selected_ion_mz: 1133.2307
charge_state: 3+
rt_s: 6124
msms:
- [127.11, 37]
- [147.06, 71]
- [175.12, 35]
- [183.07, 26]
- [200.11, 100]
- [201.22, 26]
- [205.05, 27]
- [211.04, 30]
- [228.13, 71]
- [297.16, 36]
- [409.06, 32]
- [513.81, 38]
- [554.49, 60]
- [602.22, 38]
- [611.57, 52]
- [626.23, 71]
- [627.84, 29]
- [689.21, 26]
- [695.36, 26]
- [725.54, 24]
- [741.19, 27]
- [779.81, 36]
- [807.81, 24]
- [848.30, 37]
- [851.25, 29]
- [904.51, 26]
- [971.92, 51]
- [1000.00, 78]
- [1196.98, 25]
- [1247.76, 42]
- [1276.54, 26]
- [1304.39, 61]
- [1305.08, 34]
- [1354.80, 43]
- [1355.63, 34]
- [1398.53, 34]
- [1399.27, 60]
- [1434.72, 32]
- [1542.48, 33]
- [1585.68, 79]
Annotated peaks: no ion series assigned
ID: no confident match
Observed mass: 3396.670 Da

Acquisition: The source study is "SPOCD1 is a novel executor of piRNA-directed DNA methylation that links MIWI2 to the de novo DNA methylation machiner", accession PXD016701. organism=Mus musculus. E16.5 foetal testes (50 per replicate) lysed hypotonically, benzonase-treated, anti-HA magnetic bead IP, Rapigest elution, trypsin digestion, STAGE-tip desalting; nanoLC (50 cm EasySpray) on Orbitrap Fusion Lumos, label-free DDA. Recorded for this sample: material: foetal testis; time: embryonic day 16.5; genotype: Spocd1 HA-tagged (Spocd1HA/+); treatment: benzonase; extract: anti-HA immunoprecipitation. Enzyme used for proteolysis: trypsin. The measurements used Orbitrap Fusion Lumos as the mass spectrometer and HCD for fragmentation. Fragment masses are of low resolution, good to about 0.5 m/z.